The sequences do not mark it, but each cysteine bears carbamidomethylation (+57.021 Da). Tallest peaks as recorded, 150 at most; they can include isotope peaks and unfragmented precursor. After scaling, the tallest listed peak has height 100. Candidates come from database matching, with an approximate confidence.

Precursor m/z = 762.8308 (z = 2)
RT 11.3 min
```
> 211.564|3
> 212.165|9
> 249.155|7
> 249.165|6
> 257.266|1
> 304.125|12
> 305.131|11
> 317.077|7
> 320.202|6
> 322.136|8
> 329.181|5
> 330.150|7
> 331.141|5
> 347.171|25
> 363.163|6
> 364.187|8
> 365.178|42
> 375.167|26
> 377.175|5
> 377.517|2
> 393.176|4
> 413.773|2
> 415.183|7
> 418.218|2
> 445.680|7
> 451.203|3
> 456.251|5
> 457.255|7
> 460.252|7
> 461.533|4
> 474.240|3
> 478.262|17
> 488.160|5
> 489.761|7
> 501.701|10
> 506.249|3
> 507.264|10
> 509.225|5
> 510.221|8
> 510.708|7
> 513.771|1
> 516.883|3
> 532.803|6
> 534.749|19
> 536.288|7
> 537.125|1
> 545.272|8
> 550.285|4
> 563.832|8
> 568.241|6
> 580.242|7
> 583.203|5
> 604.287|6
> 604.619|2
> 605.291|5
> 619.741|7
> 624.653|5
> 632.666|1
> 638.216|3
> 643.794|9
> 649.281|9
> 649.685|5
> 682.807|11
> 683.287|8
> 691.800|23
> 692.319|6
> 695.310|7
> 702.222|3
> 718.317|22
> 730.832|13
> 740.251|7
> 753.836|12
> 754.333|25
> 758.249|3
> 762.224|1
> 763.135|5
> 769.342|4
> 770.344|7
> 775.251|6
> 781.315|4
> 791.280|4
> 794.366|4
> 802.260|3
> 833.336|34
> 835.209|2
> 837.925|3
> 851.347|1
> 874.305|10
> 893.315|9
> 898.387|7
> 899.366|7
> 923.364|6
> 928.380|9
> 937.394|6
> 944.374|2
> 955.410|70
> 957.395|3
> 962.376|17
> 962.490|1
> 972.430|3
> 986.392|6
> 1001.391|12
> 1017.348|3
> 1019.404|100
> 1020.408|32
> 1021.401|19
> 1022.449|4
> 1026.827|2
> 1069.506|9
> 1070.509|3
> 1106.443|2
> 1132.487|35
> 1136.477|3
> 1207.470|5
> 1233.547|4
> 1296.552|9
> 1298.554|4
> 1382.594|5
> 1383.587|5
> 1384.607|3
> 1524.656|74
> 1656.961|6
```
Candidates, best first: {"AASYIGEDDM[Oxidation]HTAK": 0.99}
Chemical formula: C63H97N17O25S; Monoisotopic mass: 1523.6562 Da; Error: -6.0 ppm; Intensity explained: 56%; Backbone bonds with an ion: 7 of 13; Protein match: Desmoglein 2 (DSG2, A0AAA9RYG1); Residues: 930-943; Protein's organism: Bos taurus; Observed mass: 1523.647 Da; Order not fixed by the main ion series: S3-Y4, D9-M10, H11-K14
Assignments:
304.125	internal-ASY-18
322.136	internal-ASY
364.187	internal-SYI
365.178	a(4)
375.167	b(4)-18
393.176	b(4)
415.183	internal-IGED
456.251	y(4)
478.262	a(5)
501.701	y(9)-17^2+
506.249	b(5)
545.272	b(6)-18
683.287	y(12)-17^2+
691.800	y(12)^2+
692.319	b(7)
718.317	y(6)
730.832	parent-64^2+
753.836	parent-18^2+
754.333	parent-17^2+
769.342	y(7)-64
833.336	y(7)
898.387	y(8)-64
944.374	y(8)-18
955.410	y(9)-64
962.376	y(8)
1001.391	y(9)-18
1019.404	y(9)
1020.408	y(9) 13C
1132.487	y(10)
1382.594	y(12)
1383.587	y(12) 13C
1524.656	parent

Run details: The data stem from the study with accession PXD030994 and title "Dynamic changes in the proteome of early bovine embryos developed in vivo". Organism: Bos taurus. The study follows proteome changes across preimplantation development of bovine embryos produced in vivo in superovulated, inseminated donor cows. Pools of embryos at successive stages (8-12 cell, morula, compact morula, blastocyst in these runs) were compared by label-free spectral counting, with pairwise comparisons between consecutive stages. Recorded for this sample: strain: Holstein (donor dams); material: pooled embryos; setting: developed in vivo; time: blastocyst. The proteins had been digested by trypsin. For these measurements the instrument was timsTOF Pro.